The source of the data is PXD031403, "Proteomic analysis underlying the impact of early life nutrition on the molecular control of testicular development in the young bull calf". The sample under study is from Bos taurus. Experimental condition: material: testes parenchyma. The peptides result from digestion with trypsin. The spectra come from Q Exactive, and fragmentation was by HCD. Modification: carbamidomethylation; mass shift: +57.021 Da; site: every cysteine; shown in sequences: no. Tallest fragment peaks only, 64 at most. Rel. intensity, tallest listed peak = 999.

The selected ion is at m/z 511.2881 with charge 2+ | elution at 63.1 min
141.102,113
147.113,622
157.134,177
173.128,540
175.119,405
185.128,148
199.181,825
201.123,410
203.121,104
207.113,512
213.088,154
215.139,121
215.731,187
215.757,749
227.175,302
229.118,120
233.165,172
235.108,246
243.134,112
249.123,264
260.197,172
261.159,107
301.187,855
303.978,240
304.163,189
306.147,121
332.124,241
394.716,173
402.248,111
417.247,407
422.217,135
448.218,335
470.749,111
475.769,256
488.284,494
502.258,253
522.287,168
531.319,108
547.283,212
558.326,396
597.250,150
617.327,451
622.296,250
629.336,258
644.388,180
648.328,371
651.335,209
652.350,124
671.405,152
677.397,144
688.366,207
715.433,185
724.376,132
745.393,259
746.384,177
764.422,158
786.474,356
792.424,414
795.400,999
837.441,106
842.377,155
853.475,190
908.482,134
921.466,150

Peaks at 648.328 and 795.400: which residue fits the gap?
The residue matching the gap of 147.072 is phenylalanine (F), residue mass 147.068.

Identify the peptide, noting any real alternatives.
LIFTVGESR
Estimated confidence: near certain, 99%

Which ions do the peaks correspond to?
{"y1 +R": 175.119, "y4 +GES": 448.218, "y5 +V": 547.283, "y6 +T": 648.328, "y7 +F": 795.400, "y8 +I": 908.482, "b2 +LI": 227.175, "a2": 199.181}
Probably co-isolated: VGGHAAEYGAEALER (3+), giving y2 304.163, y3 417.247, b5 422.217, y4 488.284, y5 617.327, b7 622.296, y6 688.366, b9 842.377